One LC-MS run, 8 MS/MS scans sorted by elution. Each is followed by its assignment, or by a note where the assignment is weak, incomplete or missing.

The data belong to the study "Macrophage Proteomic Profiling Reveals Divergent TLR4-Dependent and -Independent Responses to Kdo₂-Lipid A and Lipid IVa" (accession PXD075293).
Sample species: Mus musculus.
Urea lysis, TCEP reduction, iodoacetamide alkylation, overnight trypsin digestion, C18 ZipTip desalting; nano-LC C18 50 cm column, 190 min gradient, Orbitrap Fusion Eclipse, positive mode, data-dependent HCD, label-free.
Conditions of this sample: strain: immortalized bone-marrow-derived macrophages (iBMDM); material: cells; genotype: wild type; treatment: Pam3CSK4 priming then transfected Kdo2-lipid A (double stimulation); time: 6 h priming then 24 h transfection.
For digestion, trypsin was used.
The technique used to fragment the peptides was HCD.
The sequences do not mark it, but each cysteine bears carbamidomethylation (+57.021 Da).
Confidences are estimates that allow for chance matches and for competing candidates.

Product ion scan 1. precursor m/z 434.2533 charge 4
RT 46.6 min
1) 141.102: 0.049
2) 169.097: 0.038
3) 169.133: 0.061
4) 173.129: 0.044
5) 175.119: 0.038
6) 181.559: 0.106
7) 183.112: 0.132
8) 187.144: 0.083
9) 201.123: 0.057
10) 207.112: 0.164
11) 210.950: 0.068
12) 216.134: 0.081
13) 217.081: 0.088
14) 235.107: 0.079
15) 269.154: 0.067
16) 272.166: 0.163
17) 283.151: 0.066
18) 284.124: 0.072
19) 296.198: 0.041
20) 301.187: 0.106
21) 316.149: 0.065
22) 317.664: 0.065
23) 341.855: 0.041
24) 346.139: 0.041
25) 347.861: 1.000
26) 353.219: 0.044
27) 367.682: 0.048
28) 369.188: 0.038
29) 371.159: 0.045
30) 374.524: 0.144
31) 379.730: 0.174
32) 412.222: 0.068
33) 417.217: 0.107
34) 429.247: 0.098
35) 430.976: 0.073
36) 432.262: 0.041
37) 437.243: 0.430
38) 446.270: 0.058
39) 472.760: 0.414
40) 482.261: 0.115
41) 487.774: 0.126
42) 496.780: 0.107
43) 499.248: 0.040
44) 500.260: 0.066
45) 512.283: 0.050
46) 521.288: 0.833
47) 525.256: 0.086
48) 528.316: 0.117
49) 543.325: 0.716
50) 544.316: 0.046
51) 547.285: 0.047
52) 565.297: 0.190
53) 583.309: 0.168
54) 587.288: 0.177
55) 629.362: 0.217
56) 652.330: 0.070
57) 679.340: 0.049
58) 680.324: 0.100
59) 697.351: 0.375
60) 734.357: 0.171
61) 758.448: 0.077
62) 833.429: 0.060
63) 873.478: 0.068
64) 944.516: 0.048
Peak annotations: 301.187 is y3, 429.247 is y4, 528.316 is y5, 629.362 is y6, 496.780 is b9(2+), 412.222 is y4-NH3, 487.774 is b9-H2O(2+), 544.316 is b10-H2O(2+), 187.144 is a2
Top hit: TLHQSKPVTITVQGPK - 90%
Theoretical neutral mass: 1732.9836 Da
Share of listed intensity explained: 11%
Backbone bonds with an ion: 5 of 15
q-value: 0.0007

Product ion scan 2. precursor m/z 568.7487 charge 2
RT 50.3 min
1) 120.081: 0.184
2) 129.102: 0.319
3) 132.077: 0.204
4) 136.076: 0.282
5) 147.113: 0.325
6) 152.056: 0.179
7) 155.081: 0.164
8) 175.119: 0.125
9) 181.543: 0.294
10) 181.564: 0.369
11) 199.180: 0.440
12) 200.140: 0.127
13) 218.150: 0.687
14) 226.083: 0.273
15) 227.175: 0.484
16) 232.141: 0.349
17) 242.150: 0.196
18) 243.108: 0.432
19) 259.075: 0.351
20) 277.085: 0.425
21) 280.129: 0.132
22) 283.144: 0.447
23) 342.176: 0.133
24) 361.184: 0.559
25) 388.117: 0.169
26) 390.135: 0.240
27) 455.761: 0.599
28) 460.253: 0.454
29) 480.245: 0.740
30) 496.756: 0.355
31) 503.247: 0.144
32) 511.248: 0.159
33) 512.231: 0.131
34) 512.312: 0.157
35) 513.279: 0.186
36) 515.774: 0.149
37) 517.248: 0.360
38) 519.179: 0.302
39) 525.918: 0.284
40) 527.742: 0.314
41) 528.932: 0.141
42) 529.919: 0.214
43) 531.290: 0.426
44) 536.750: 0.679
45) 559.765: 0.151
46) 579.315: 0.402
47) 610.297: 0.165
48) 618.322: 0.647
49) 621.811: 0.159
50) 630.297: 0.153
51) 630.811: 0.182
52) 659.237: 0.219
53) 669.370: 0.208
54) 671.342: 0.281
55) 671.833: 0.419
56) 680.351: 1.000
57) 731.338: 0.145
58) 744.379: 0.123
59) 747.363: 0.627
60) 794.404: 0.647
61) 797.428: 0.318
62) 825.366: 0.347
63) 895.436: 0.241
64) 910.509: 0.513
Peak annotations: 175.119 is y1, 232.141 is y2, 361.184 is y3, 460.253 is y4, 531.290 is y5, 618.322 is y6, 747.363 is y7, 512.231 is y9(2+), 390.135 is b3, 519.179 is b4, 513.279 is y5-H2O, 659.237 is b6-H2O, 536.750 is parent-CH4SO(2+)
Top hit: [Acetyl]-AEM[Oxidation]ESAVEGR - 99%
Theoretical neutral mass: 1135.4816 Da
Share of listed intensity explained: 24%
Backbone bonds with an ion: 8 of 9
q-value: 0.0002

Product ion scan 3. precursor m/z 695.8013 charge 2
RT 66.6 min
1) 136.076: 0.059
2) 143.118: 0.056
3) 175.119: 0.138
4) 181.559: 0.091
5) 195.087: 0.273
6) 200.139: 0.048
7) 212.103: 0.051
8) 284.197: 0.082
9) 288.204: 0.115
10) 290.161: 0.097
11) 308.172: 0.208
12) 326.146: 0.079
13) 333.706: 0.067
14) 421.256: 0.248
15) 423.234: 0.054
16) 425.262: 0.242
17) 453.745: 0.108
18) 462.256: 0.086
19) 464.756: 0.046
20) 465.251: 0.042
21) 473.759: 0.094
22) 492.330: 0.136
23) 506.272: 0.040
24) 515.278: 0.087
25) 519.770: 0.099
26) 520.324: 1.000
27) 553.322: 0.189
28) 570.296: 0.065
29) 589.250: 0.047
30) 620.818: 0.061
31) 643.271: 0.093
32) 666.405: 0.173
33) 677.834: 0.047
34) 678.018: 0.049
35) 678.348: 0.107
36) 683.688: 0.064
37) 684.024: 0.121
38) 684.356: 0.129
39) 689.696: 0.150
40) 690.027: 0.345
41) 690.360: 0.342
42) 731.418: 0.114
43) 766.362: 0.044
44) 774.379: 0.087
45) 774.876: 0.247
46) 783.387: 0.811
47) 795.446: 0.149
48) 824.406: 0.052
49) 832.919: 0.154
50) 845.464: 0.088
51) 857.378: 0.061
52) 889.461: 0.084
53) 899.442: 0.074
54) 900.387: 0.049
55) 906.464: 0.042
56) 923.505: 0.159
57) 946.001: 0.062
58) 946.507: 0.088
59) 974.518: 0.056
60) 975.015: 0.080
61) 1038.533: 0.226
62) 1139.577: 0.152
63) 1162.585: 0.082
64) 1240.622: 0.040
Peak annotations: 175.119 is y1, 857.378 is y6, 143.118 is a2, 136.076 is imm. Y
Top hit: GLESM[Oxidation]EDYQFR - 60% / something else - 40%
Probably co-isolated: HGLLVPNNTTDQELQHIR (3+), giving 195.087 is b2, 288.204 is y2, 308.172 is b3, 421.256 is b4, 425.262 is y3, 520.324 is b5, 553.322 is y4, 666.405 is y5, 731.418 is b7, 795.446 is y6, 845.464 is b8, 923.505 is y7, 946.507 is b9, 1038.533 is y8, 1139.577 is y9, 1162.585 is b11, 1240.622 is y10

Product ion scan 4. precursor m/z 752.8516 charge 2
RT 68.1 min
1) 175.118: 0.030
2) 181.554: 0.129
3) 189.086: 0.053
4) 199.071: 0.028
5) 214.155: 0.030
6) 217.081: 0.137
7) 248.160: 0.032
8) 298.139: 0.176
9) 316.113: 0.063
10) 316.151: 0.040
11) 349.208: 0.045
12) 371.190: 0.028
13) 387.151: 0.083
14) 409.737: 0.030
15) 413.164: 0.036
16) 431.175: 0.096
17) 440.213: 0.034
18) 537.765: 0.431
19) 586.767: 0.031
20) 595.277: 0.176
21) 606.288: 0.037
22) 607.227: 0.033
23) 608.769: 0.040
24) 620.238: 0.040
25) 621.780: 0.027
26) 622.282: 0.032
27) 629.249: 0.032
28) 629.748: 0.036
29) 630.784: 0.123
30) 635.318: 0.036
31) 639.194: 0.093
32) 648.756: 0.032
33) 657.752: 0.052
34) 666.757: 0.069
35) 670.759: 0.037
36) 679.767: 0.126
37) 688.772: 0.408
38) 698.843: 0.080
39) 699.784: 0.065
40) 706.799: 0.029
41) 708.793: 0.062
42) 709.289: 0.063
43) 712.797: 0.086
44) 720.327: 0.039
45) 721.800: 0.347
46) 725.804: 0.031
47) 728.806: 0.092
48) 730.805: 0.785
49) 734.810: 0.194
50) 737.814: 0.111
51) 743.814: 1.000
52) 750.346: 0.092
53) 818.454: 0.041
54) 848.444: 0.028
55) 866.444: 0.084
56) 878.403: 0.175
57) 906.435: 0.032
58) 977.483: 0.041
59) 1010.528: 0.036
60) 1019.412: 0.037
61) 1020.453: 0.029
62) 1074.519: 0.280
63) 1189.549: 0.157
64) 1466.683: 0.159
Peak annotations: 175.118 is y1, 635.318 is y5, 750.346 is y6, 878.403 is y7, 977.483 is y8, 1074.519 is y9, 537.765 is y9(2+), 1189.549 is y10, 595.277 is y10(2+), 217.081 is b2, 316.151 is b3, 431.175 is b4, 1010.528 is y9-CH4SO, 586.767 is y10-NH3(2+), 199.071 is b2-H2O, 298.139 is b3-H2O, 413.164 is b4-H2O, 189.086 is a2, 440.213 is int(DPVQ)
Top hit: DTVDPVQDEM[Oxidation]LAR - 99%
Theoretical neutral mass: 1503.6875 Da
Share of listed intensity explained: 29%
Backbone bonds with an ion: 8 of 12
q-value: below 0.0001

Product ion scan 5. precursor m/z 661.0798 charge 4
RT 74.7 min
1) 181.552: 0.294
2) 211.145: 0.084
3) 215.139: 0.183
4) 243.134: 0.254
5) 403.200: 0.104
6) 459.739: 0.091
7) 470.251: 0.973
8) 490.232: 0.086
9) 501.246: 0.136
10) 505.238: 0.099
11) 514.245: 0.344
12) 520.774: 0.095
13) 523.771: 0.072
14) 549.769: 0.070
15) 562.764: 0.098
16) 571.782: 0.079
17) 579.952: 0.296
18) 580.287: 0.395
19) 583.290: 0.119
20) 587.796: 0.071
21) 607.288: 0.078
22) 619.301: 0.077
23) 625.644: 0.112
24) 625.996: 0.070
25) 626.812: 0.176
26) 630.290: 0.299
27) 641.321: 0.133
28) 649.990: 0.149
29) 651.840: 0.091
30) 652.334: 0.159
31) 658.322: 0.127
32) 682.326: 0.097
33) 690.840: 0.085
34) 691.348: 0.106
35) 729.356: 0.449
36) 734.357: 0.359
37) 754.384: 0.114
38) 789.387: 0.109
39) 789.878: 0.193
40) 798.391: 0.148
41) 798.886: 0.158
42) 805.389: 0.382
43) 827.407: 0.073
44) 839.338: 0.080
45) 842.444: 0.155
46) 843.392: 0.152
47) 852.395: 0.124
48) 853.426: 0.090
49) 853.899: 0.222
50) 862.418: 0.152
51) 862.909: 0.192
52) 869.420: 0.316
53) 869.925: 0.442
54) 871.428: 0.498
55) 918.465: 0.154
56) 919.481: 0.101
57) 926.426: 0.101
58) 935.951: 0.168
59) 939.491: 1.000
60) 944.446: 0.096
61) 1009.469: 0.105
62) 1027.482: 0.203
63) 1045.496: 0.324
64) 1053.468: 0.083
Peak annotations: 583.290 is y11(2+), 626.812 is y12(2+), 690.840 is y13(2+), 734.357 is y14(2+), 798.391 is y15(2+), 862.418 is y16(2+), 789.387 is y22(3+), 490.232 is b4, 658.322 is b6, 805.389 is b7, 403.200 is b7(2+), 918.465 is b8, 459.739 is b8(2+), 523.771 is b9(2+), 587.796 is b10(2+), 682.326 is y13-NH3(2+), 789.878 is y15-NH3(2+), 853.426 is y16-H2O(2+), 853.899 is y16-NH3(2+), 691.348 is y13(2+) iso1, 798.886 is y15(2+) iso1
Top hit: M[Oxidation]KDVPAFLQQSQSSGPGQAAVWHR - 90%
Theoretical neutral mass: 2640.2867 Da
Share of listed intensity explained: 25%
Backbone bonds with an ion: 10 of 23
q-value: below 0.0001
Probably co-isolated: LEAYHTQTTPLVEYYR (3+), giving 243.134 is b2, 501.246 is y3, 630.290 is y4, 729.356 is y5, 842.444 is y6, 843.392 is b7, 939.491 is y7, 944.446 is b8, 1045.496 is b9

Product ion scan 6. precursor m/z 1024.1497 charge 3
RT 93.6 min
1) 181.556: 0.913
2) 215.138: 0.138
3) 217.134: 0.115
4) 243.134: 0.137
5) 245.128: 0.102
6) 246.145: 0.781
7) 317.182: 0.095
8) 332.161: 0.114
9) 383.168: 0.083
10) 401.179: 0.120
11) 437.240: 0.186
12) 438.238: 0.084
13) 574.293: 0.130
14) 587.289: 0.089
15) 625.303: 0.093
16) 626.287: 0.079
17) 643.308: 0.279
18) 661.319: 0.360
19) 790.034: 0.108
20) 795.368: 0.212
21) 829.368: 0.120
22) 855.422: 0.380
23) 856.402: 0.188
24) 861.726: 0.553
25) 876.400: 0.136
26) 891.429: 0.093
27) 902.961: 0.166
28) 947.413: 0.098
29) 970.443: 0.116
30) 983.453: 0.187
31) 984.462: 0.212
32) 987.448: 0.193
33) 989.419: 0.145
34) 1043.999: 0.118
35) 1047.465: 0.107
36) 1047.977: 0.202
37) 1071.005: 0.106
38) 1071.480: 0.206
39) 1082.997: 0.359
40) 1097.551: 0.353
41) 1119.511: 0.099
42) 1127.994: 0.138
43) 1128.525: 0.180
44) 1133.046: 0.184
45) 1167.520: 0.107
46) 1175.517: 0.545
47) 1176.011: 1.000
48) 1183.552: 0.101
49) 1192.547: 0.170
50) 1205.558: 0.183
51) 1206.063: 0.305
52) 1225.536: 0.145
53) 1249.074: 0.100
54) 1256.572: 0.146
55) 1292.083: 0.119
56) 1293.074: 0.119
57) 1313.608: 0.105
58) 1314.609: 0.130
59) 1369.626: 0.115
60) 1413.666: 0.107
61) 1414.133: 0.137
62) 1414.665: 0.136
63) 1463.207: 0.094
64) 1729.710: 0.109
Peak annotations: 246.145 is y2, 317.182 is y3, 1047.465 is y11, 987.448 is y19(2+), 1043.999 is y20(2+), 1205.558 is y23(2+), 1414.665 is y27(2+), 243.134 is b2, 574.293 is b5, 661.319 is b6, 855.422 is b8, 984.462 is b9, 1097.551 is b10, 1249.074 is b24(2+), 1313.608 is b25(2+), 829.368 is y8-NH3, 643.308 is b6-H2O, 1183.552 is b23-NH3(2+), 215.138 is a2, 332.161 is int(PFS), 437.240 is int(PPEL), 587.289 is int(PDVM[Oxidation]K), 1206.063 is y23(2+) iso1
Top hit: IEPFSSPPELPDVM[Oxidation]KPQDSGGSANEQAVQ - 90%
Theoretical neutral mass: 3069.4237 Da
Share of listed intensity explained: 37%
Backbone bonds with an ion: 11 of 28
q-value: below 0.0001

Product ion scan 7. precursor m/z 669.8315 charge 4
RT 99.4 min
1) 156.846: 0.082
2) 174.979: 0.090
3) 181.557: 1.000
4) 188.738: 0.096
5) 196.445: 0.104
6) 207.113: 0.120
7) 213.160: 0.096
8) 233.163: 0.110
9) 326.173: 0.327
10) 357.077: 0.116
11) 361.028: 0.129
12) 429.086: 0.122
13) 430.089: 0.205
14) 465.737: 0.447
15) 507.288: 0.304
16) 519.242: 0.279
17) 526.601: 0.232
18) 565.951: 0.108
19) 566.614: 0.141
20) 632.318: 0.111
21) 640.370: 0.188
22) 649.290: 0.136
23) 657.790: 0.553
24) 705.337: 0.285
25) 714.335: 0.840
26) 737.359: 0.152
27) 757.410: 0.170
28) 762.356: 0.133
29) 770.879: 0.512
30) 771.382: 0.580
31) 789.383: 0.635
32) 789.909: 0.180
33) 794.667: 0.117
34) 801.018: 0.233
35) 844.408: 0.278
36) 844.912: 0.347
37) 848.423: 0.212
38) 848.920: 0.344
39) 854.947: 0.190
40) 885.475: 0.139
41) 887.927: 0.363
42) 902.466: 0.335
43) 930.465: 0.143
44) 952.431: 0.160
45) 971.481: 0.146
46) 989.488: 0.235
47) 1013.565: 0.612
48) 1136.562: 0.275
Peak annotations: 952.431 is y7, 657.790 is y10(2+), 714.335 is y11(2+), 770.879 is y12(2+), 844.408 is y13(2+), 887.927 is y14(2+), 789.383 is b7, 902.466 is b8, 989.488 is b9, 1136.562 is b10, 649.290 is y10-NH3(2+), 705.337 is y11-H2O(2+), 762.356 is y12-NH3(2+), 771.382 is b7-H2O, 971.481 is b9-H2O, 326.173 is int(PVE), 844.912 is y13(2+) iso1
Top hit: KPVEGYDISFLITNFHTEQM[Oxidation]YK - 90%
Theoretical neutral mass: 2675.2941 Da
Share of listed intensity explained: 48%
Backbone bonds with an ion: 7 of 21
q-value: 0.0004

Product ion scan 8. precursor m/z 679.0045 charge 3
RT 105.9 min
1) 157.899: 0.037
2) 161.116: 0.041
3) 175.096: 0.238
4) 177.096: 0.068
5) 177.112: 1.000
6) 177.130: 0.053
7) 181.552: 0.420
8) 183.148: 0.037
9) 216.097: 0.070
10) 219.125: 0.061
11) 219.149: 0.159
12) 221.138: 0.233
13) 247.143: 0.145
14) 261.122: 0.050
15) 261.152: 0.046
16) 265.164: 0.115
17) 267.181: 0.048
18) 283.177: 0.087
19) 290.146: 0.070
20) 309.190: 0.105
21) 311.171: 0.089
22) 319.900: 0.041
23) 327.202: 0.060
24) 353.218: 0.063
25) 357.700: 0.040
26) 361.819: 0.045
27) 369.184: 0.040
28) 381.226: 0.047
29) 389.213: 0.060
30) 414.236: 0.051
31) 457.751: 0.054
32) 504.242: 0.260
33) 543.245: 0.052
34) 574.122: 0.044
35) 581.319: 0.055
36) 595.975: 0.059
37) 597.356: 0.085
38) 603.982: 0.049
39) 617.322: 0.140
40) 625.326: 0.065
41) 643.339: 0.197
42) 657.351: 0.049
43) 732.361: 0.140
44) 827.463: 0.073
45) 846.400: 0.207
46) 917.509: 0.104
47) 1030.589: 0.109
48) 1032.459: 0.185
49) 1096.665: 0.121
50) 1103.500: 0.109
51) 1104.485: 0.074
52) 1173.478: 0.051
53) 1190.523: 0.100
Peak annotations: 290.146 is y2, 389.213 is y3, 504.242 is y4, 617.322 is y5, 732.361 is y6, 846.400 is y7, 1032.459 is y9, 1103.500 is y10, 1190.523 is y11, 247.143 is b2, 543.245 is y10-H2O(2+), 827.463 is b8-H2O, 219.149 is a2, 216.097 is int(SAG)
Top hit: VFVDLASISAGENDIDVDR - 99%
Theoretical neutral mass: 2033.9906 Da
Share of listed intensity explained: 29%
Backbone bonds with an ion: 10 of 18
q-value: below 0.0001